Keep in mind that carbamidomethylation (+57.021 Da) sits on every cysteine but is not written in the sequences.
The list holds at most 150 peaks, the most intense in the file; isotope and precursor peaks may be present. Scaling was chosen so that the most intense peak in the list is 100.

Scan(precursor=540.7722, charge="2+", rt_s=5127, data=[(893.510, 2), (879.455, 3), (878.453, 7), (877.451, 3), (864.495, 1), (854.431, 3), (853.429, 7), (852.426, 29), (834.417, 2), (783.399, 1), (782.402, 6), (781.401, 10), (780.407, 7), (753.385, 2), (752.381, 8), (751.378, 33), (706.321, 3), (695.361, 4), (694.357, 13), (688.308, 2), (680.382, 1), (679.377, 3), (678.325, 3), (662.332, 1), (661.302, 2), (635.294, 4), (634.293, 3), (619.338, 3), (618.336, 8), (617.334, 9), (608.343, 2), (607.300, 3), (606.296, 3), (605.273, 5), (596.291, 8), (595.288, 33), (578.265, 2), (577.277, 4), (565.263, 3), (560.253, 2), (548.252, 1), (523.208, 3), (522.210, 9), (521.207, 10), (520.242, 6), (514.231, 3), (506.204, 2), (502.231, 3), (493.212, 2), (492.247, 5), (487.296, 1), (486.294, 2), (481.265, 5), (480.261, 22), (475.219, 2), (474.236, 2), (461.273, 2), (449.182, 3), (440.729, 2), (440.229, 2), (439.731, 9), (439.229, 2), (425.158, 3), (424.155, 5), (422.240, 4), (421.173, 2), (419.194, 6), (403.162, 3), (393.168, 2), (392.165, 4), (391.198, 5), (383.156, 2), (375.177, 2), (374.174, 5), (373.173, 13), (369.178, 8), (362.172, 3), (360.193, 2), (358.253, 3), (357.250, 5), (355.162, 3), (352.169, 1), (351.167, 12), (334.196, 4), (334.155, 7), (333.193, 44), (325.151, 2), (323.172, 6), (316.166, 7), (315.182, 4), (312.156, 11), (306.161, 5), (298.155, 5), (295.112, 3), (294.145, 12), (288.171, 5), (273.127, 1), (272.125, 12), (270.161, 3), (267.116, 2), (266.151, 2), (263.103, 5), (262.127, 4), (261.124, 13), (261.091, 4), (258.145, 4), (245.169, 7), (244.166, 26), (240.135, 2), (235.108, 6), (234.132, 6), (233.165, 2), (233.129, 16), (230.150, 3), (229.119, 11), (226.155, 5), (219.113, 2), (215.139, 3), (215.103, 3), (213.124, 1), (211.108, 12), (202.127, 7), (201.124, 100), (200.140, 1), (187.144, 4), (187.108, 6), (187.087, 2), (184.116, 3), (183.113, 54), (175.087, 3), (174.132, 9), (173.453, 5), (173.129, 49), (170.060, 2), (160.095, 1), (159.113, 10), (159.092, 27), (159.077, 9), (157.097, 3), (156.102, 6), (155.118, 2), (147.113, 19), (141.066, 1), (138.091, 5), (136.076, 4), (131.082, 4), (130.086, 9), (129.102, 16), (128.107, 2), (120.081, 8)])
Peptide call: EVTGVDFWK
Confidence in the match: 0.99
Calculated mass: 1079.5288 Da
Explained intensity: 52%
Protein: Lysine--tRNA ligase (lysS, Q8RG52)
Protein positions: 322-330
Measured neutral mass: 1079.530 Da
Order not shown by the fragments: E1-V2
Peak assignments:
m/z 120.081: immonium F
m/z 129.102: y1-H2O
m/z 130.086: y1-NH3
m/z 131.082: internal-TG-CO
m/z 141.066: internal-TG-H2O
m/z 147.113: y1
m/z 157.097: internal-GV
m/z 159.077: internal-TG
m/z 159.092: immonium W
m/z 160.095: immonium W isotope
m/z 187.108: internal-VD-CO
m/z 201.124: a2
m/z 202.127: a2 isotope
m/z 211.108: b2-H2O
m/z 215.103: internal-VD
m/z 229.119: b2
m/z 235.108: internal-DF-CO
m/z 240.135: internal-VTG-H2O
m/z 258.145: internal-VTG
m/z 263.103: internal-DF
m/z 272.125: internal-GVD
m/z 273.127: internal-GVD isotope
m/z 306.161: internal-FW-CO
m/z 312.156: b3-H2O
m/z 315.182: y2-H2O
m/z 316.166: y2-NH3
m/z 333.193: y2
m/z 334.155: internal-FW
m/z 334.196: y2 isotope
m/z 362.172: internal-VDF
m/z 369.178: b4-H2O
m/z 373.173: internal-TGVD
m/z 374.174: internal-TGVD isotope
m/z 375.177: internal-TGVD 2nd isotope
m/z 419.194: internal-GVDF
m/z 449.182: internal-DFW
m/z 480.261: y3
m/z 481.265: y3 isotope
m/z 548.252: internal-VDFW
m/z 577.277: y4-H2O
m/z 578.265: y4-NH3
m/z 595.288: y4
m/z 596.291: y4 isotope
m/z 694.357: y5
m/z 695.361: y5 isotope
m/z 751.378: y6
m/z 752.381: y6 isotope
m/z 753.385: y6 2nd isotope
m/z 834.417: y7-H2O
m/z 852.426: y7
m/z 853.429: y7 isotope
m/z 854.431: y7 2nd isotope

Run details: Sample source (organism): Fusobacterium nucleatum subsp. nucleatum ATCC 23726. Recorded for this sample: strain: ATCC 23726; material: cells; genome: NZ_CP028109.1. Enzymatic digestion was performed using trypsin. Recorded with HCD fragmentation (instrument: Orbitrap Fusion).